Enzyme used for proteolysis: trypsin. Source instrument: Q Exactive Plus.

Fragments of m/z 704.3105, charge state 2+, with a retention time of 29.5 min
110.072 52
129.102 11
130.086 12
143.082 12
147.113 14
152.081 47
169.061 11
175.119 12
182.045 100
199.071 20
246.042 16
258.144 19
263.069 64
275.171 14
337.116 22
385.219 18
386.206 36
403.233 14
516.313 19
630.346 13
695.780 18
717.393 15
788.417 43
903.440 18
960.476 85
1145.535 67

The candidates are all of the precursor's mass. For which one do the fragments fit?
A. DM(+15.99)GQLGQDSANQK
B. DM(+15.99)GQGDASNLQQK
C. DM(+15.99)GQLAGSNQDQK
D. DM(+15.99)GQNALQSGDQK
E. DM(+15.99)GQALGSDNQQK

Candidate B. The counts of b and y ions that match are 5 for A, 11 for B, 5 for C, 5 for D and 6 for E.

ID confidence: secure
Identified fragments: y1-H2O+ = 129.102; y1-NH3+ = 130.086; y1+ = 147.113; b2-CH4SO+ = 199.071; y2-NH3+ = 258.144; b2+ = 263.069; y2+ = 275.171; y3-H2O+ = 385.219; y3-NH3+ = 386.206; y3+ = 403.233; y4+ = 516.313; y5+ = 630.346; y6+ = 717.393; y7+ = 788.417; y8+ = 903.440; y9+ = 960.476; y11+ = 1145.535